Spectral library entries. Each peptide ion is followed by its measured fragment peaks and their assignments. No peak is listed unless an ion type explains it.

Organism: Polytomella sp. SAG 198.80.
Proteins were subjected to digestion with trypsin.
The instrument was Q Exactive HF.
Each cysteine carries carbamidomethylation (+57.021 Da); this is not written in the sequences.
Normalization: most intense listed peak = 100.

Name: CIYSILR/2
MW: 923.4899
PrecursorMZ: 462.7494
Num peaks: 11
133.042 2 a1
136.075 16 Y immonium
175.118 5 y1
246.126 25 a2
271.174 3 y2-NH3
274.119 2 b2
401.284 3 y3
488.316 17 y4
633.365 6 y5-H2O
651.379 100 y5
764.461 13 y6
Confidence in the match: confident, 99%

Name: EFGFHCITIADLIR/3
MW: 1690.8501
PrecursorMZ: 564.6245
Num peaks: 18
120.081 16 F immonium
175.119 10 y1
201.123 15 internal DL-CO
229.118 7 internal DL
249.123 6 a2
288.203 7 y2
300.156 6 internal IAD
401.285 34 y3
487.711 12 b8-H2O++
516.310 36 y4
587.352 100 y5
600.256 19 b5-H2O
618.265 8 b5
700.432 46 y6
760.283 27 b6-H2O
801.476 46 y7
914.576 15 y8
1074.591 28 y9
Confidence in the match: confident, 99%